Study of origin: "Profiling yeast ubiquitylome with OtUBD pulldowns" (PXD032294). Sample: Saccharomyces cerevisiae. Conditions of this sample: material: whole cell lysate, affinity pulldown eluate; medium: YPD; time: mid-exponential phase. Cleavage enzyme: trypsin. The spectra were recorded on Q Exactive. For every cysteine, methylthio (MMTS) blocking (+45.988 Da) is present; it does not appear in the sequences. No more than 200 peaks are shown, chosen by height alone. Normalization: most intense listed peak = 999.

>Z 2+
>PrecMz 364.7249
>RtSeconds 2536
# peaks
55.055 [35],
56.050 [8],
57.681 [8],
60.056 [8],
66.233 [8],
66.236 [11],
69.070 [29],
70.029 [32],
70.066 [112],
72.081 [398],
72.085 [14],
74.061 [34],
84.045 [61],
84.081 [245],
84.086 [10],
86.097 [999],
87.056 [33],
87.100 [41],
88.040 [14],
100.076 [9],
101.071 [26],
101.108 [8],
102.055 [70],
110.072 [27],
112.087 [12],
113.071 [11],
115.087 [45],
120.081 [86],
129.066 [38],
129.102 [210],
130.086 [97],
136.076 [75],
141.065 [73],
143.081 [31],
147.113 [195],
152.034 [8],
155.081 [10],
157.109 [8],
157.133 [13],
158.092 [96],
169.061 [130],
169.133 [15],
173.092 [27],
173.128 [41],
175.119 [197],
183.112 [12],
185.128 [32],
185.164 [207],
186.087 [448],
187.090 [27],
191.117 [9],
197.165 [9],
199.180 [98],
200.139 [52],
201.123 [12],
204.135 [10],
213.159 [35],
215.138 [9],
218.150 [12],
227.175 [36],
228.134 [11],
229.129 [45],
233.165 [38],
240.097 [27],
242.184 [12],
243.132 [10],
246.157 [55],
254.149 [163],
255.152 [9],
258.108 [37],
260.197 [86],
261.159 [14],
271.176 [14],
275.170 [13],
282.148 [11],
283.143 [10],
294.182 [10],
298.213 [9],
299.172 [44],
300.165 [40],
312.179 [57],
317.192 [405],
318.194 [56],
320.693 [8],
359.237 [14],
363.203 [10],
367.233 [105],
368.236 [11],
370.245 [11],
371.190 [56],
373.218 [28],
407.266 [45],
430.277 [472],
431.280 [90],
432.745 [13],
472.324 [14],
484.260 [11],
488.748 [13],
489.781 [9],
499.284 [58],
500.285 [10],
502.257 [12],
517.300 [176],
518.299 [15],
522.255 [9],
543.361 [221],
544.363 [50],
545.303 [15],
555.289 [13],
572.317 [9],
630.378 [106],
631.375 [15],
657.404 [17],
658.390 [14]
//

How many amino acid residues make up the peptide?
The peptide is 7 residues long.

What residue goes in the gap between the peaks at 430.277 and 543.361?
A residue mass of 113.084, that of leucine or isoleucine (L/I), matches the observed gap of 113.084.

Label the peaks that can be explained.
175.12  y1+ +R
246.16  y2+ +A
317.19  y3+ +A
430.28  y4+ +I
543.36  y5+ +I
657.40  y6+ +N
186.09  b2+ +AN
299.17  b3+ +I
157.11  y1-H2O+
229.13  y2-NH3+
300.17  y3-NH3+
320.69  y6-NH3++
169.06  b2-NH3+
282.15  b3-NH3+
158.09  a2+
271.18  a3+
115.09  AA-CO internal
143.08  AA internal
157.13  IA-CO internal
185.13  IA internal
199.18  II-CO internal
200.14  NI-CO internal
227.18  II internal
228.13  NI internal
298.21  IIA internal
86.10  immonium L/I
87.06  immonium N
112.09  immonium R-NH3
87.10  immonium L/I 13C
187.09  b2+ 13C
318.19  y3+ 13C
431.28  y4+ 13C
544.36  y5+ 13C

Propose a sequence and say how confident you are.
ANIIAAR
Assignment confidence: confident, 99%
Lower-ranked matches: none found

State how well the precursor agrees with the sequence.
The theoretical value, m/z 364.7243, yields a relative error of +1.6 ppm.

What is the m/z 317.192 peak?
At m/z 317.192 the ion is y3+, which denotes the last 3 residues (AAR), charge 1+.